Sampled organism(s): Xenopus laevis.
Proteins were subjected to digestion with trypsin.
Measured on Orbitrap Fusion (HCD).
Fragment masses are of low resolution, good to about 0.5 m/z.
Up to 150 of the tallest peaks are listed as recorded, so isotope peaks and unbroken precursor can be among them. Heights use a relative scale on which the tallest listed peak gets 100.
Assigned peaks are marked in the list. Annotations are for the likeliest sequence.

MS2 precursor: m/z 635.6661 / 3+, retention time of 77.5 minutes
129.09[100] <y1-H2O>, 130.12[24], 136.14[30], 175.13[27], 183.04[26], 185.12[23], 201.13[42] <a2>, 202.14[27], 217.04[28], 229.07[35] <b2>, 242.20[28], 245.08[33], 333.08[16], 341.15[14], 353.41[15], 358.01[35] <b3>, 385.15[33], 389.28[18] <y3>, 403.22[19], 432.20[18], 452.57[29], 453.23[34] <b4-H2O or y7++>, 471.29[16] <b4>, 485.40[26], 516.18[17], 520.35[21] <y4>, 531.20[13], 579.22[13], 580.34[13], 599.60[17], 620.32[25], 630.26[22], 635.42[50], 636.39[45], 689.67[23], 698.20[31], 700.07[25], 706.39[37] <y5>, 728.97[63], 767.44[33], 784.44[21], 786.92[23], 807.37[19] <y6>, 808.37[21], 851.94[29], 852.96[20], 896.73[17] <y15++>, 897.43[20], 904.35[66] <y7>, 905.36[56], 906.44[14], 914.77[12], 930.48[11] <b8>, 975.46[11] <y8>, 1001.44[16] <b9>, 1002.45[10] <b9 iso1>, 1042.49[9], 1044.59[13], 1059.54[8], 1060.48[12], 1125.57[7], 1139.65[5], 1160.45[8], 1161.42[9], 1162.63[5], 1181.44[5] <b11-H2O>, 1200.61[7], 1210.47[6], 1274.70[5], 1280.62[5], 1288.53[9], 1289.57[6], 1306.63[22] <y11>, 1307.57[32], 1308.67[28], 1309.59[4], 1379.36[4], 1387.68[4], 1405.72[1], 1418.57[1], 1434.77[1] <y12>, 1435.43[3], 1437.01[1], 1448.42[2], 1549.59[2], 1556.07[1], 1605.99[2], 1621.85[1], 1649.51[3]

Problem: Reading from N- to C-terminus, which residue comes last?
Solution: K, that is, lysine.

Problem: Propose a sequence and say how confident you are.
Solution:
* LDELKPFSAPTWMIEK [very strong, 99%]

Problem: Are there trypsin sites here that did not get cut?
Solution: No site was missed.

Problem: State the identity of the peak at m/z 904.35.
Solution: The signal at m/z 904.35 corresponds to y7, namely the last 7 residues (PTWMIEK), charge 1+.

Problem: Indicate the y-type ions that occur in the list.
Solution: y3, y4, y5, y6, y7, y8, y11, y12 and y15.